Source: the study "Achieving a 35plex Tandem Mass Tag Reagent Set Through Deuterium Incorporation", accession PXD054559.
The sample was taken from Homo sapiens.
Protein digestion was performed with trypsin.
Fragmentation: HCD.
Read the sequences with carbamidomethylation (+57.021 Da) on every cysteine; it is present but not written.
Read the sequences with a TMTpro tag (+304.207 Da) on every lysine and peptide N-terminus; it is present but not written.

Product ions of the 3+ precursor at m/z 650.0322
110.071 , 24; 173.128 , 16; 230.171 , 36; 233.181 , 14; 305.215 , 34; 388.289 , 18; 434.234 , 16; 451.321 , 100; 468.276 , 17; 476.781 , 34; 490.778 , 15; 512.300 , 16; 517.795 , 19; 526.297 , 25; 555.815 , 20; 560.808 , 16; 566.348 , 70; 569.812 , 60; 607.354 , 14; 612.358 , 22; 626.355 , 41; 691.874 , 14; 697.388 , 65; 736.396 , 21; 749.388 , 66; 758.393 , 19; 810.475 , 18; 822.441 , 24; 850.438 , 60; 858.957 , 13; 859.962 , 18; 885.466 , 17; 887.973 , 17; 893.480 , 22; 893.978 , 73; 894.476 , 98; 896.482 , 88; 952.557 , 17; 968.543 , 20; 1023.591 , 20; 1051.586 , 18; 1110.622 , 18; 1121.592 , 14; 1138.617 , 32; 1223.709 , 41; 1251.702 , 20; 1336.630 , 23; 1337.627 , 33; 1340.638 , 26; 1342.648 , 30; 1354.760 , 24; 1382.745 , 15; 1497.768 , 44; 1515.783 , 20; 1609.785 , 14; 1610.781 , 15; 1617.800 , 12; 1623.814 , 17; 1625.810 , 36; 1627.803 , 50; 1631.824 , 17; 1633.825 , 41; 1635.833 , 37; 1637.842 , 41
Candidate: YRENIASLMDK (prob. 0.99)
Modified residues: only the fixed ones | Calculated mass: 1947.0745 Da | Error: +0.2 ppm | Share of listed intensity explained: 46% | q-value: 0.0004 | Protein match: Serine/threonine-protein kinase VRK1 (VRK1, Q99986) | Measured neutral mass: 1947.075 Da
Ions assigned:
110.071 , 24 ?; 173.128 , 16 ?; 230.171 , 36 ?; 233.181 , 14 ?; 305.215 , 34 cleaved tag; 388.289 , 18 ?; 434.234 , 16 b(4)²⁺; 451.321 , 100 y(1); 468.276 , 17 b(1); 476.781 , 34 ?; 490.778 , 15 b(5)²⁺; 512.300 , 16 ?; 517.795 , 19 ?; 526.297 , 25 b(6)²⁺; 555.815 , 20 ?; 560.808 , 16 b(7)-H2O²⁺; 566.348 , 70 y(2); 569.812 , 60 b(7)²⁺; 607.354 , 14 b(2)-NH3; 612.358 , 22 ?; 626.355 , 41 b(8)²⁺; 691.874 , 14 b(9)²⁺; 697.388 , 65 y(3); 736.396 , 21 b(3)-NH3; 749.388 , 66 b(10)²⁺; 758.393 , 19 ?; 810.475 , 18 y(4); 822.441 , 24 ?; 850.438 , 60 b(4)-NH3; 858.957 , 13 ?; 859.962 , 18 ?; 885.466 , 17 ?; 887.973 , 17 ?; 893.480 , 22 ?; 893.978 , 73 ?; 894.476 , 98 ?; 896.482 , 88 ?; 952.557 , 17 ?; 968.543 , 20 y(6); 1023.591 , 20 a(6); 1051.586 , 18 b(6); 1110.622 , 18 a(7); 1121.592 , 14 b(7)-NH3; 1138.617 , 32 b(7); 1223.709 , 41 a(8); 1251.702 , 20 b(8); 1336.630 , 23 ?; 1337.627 , 33 ?; 1340.638 , 26 ?; 1342.648 , 30 ?; 1354.760 , 24 ?; 1382.745 , 15 b(9); 1497.768 , 44 b(10); 1515.783 , 20 ?; 1609.785 , 14 ?; 1610.781 , 15 ?; 1617.800 , 12 ?; 1623.814 , 17 ?; 1625.810 , 36 ?; 1627.803 , 50 ?; 1631.824 , 17 ?; 1633.825 , 41 ?; 1635.833 , 37 ?; 1637.842 , 41 ?